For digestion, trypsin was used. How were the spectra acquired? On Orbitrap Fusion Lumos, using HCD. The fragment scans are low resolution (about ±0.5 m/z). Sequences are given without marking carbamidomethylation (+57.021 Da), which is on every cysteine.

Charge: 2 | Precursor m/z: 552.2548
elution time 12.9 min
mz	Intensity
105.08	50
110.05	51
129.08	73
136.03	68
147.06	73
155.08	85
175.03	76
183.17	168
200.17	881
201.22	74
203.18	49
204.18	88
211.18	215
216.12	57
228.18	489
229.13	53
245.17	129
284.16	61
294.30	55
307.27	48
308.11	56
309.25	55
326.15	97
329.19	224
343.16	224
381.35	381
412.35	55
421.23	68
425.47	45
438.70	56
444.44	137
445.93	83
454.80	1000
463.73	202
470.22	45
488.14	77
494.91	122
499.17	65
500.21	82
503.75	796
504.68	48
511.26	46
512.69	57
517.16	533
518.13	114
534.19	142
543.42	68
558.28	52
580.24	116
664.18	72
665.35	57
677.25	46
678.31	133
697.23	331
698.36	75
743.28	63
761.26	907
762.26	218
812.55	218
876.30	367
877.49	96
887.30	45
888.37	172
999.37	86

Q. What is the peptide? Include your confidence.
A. NLDPM[Oxidation]PSEGK
Chance of being right: 0.99

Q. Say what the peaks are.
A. 147.06 is y1, 204.18 is y2, 517.16 is y5, 664.18 is y6, 761.26 is y7, 381.35 is y7^2, 876.30 is y8, 438.70 is y8^2, 228.18 is b2, 343.16 is b3, 129.08 is y1-H2O, 499.17 is y5-H2O, 500.21 is y5-NH3, 211.18 is b2-NH3, 326.15 is b3-NH3, 200.17 is a2, 518.13 is y5 13C, 762.26 is y7 13C, 877.49 is y8 13C

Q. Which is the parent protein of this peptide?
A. Glucose-6-phosphate exchanger SLC37A4 (SLC37A4, O43826, Homo sapiens), residues 198 to 207.

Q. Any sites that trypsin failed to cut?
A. It has none.

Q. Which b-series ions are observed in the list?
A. b2 and b3.

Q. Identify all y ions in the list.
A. y1, y2, y5, y6, y7 and y8.